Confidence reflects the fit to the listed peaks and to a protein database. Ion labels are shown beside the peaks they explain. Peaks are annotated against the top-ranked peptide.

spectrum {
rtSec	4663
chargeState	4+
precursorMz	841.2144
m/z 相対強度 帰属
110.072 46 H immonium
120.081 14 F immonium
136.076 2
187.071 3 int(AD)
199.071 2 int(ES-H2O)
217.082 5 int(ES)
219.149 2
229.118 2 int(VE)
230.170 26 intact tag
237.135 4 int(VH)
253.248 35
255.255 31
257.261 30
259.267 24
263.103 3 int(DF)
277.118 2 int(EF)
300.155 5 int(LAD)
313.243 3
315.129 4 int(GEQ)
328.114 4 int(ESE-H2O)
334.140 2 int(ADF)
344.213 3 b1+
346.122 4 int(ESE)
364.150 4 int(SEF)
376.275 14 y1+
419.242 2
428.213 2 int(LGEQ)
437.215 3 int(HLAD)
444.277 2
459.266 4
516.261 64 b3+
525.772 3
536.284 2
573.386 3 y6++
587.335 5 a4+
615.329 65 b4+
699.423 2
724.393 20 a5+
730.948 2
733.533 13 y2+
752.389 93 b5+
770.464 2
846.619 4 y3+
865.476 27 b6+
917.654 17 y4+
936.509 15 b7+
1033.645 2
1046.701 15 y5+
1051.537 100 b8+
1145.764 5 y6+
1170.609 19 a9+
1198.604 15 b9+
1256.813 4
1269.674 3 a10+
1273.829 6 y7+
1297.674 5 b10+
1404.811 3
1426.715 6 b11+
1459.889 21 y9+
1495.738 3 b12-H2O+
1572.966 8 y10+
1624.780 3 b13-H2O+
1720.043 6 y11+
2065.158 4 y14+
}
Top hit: (+229.16)-NGDVHLADFVESEFLGEQVEAIK(+229.16)K(+229.16)
P(correct): 99%
Not ruled out: none
Modified residues: a TMT 6/10/11-plex tag on the N-terminus, a TMT 6/10/11-plex tag on K23 and a TMT 6/10/11-plex tag on K24 | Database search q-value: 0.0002 | Protein: Ferritin (KIW84_021039, A0A9D4Y7B2) | Organism: Pisum sativum | Observed mass: 3360.828 Da

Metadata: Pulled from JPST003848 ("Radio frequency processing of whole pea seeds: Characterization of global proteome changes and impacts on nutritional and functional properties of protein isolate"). The sample material stems from Lathyrus oleraceus subsp. oleraceus. Sample details: material: seed protein isolate. enzyme=trypsin. The mass spectrometer was Q Exactive.